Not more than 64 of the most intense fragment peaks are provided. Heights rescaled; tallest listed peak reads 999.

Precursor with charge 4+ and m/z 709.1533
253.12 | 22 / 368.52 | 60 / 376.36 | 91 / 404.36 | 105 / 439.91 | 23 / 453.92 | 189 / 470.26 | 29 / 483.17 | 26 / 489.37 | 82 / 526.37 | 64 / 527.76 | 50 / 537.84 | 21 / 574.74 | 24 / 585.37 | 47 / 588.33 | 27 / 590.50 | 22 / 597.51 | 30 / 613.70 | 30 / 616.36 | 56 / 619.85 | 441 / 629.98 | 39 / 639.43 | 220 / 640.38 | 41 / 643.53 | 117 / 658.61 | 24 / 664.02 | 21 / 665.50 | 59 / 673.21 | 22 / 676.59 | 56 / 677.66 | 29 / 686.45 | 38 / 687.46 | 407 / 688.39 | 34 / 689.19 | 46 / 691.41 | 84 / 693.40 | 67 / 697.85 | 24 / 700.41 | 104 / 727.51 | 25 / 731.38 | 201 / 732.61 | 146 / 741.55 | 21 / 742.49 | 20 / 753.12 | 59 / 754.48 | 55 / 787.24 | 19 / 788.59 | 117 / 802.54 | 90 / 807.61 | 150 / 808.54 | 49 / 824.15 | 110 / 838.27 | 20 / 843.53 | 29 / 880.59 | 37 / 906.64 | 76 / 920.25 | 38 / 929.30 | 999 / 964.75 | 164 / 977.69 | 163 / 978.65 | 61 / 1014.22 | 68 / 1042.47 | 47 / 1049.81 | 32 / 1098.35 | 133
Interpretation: [TMT6plex]-PAQLPAVAPIAASSHPHSSVITSPLR
Conf.: near certain, 99%
Modifications: a TMT 6/10/11-plex tag on the N-terminus; Molecular formula: C124[13C]4H210N35[15N]O36; Protein's organism: Homo sapiens; Stretches of unproven order: P1-Q3, A12-V20, I21-R26
Fragment annotation: 404.36 [b6^2]; 453.92 [b7^2]; 489.37 [b8^2]; 526.37 [b3]; 619.85 [y18^3]; 639.43 [b4]; 640.38 [b4 iso1]; 643.53 [y19^3]; 686.45 [y6]; 788.59 [y15^2]; 807.61 [b6]; 808.54 [b6 iso1]; 824.15 [y16^2]; 880.59 [y17^2]; 906.64 [b7]; 929.30 [y18^2]; 964.75 [y19^2]; 977.69 [b8]; 978.65 [b8 iso1]; 1014.22 [y20^2]; 1049.81 [y21^2]; 1098.35 [y22^2]

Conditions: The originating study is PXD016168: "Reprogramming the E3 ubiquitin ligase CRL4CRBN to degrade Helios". The sample derives from Homo sapiens. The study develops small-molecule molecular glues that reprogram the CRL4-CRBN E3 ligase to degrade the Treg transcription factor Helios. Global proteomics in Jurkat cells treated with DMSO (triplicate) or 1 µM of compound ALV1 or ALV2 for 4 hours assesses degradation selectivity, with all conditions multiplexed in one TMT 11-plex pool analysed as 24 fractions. Sample details: run type: fraction series; strain: Jurkat; material: cells; health: T-cell acute lymphoblastic leukemia cell line; time: 4 hours; tmt channels: vehicle (DMSO) x3, ALV1 1 µM, ALV2 1 µM; fraction: 19. enzyme=trypsin. Acquisition details: instrument Orbitrap Fusion Lumos, fragmentation CID. The fragment scans are low resolution (about ±0.5 m/z).